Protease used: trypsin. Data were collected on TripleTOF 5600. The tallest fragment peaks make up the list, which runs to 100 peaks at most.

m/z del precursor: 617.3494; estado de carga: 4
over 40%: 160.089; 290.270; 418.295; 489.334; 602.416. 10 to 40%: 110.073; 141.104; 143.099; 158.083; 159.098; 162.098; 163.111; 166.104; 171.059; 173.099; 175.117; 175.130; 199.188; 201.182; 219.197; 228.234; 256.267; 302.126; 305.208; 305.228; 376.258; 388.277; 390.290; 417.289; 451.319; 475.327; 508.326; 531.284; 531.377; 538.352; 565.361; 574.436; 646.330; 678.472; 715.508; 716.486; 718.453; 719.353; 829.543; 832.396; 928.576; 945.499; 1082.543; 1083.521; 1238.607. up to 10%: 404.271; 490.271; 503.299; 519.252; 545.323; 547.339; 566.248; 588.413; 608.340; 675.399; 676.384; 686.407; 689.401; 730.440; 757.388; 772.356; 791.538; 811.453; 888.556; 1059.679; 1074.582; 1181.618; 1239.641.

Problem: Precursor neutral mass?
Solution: 2465.368 Da. Working: subtract the proton mass 1.00728 from the m/z, then multiply by 4.

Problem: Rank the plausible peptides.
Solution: (+304.21)-LALLNVATQGVHLWDLQDR (0.99)

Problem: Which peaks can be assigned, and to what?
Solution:
418.30	b1
489.33	b2
602.42	b3
829.54	b5
832.40	y6
531.28	y4
1082.54	y8
110.07	immonium H
175.12	y1
715.51	b4
1238.61	y10
1181.62	y9

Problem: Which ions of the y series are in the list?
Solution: y1, y4, y6, y8, y9 and y10.